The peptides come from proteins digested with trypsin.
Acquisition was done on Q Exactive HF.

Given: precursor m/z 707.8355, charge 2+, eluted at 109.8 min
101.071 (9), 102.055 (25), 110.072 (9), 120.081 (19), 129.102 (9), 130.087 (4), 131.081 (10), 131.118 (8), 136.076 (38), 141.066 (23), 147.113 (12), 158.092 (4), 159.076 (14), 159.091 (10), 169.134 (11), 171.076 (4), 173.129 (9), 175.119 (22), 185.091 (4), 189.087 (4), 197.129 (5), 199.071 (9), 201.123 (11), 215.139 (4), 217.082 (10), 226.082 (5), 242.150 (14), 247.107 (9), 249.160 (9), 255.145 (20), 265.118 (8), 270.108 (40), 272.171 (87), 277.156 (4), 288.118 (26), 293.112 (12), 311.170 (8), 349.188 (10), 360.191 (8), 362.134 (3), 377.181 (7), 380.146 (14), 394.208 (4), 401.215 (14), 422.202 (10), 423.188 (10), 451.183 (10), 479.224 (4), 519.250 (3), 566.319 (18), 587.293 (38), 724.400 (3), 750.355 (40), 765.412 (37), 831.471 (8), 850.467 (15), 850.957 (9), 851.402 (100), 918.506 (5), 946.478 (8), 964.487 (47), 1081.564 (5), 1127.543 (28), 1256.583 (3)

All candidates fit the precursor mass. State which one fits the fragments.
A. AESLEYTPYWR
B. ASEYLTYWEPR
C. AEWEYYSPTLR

ASEYLTYWEPR, choice B.

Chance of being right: 0.99
Explained peaks: 175.119 y1, 272.171 y2, 401.215 y3, 587.293 y4, 750.355 y5, 851.402 y6, 964.487 y7, 1127.543 y8, 1256.583 y9, 159.076 b2, 288.118 b3, 451.183 b4, 158.092 y1-17, 255.145 y2-17, 946.478 y7-18, 141.066 b2-18, 270.108 b3-18, 131.081 a2, 423.188 a4, 189.087 internal-SE-28, 197.129 internal-LT-18, 199.071 internal-SE-18, 215.139 internal-LT, 217.082 internal-SE, 247.107 internal-TY-18, 249.160 internal-YL-28, 265.118 internal-TY, 277.156 internal-YL, 293.112 internal-EY, 362.134 internal-SEY-18, 380.146 internal-SEY, 102.055 E immonium, 136.076 Y immonium, 159.091 W immonium